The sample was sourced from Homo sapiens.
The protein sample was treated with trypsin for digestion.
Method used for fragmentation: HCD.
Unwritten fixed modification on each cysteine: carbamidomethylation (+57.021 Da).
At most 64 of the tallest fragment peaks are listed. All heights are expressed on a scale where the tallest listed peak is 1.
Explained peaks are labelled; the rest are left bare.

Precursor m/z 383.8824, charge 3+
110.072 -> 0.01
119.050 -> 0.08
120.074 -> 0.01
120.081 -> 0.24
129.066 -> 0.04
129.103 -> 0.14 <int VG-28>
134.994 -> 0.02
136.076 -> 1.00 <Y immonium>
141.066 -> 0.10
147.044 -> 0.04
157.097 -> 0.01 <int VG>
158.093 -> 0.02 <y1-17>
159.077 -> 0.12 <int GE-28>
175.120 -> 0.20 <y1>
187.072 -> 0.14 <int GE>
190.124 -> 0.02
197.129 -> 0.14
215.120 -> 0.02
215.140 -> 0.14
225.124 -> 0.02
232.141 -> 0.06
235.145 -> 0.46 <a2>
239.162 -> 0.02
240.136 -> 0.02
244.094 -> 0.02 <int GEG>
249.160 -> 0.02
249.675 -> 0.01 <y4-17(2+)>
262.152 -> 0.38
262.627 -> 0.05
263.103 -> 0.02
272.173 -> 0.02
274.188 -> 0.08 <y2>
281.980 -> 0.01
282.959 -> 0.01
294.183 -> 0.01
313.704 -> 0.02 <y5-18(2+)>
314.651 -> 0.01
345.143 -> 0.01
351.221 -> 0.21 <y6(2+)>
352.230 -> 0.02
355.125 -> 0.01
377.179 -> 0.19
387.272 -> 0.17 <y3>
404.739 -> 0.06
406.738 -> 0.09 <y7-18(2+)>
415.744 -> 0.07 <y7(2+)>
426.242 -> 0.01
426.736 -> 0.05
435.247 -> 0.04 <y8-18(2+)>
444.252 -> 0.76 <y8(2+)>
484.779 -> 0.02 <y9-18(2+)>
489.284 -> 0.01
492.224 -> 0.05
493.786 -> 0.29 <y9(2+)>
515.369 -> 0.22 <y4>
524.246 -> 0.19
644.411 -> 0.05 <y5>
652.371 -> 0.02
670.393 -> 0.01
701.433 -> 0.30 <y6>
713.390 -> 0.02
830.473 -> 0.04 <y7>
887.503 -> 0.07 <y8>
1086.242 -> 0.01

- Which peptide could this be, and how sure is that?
  YVGEGEKLVR
Probability: 99%

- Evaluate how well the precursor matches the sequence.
  With a calculated m/z of 383.8803, the error comes to +5.6 ppm.

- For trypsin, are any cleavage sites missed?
  The missed-cleavage count is 1, with no cut after K7.

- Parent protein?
  Spastin (SPAST, Q9UBP0), residues 415 to 424.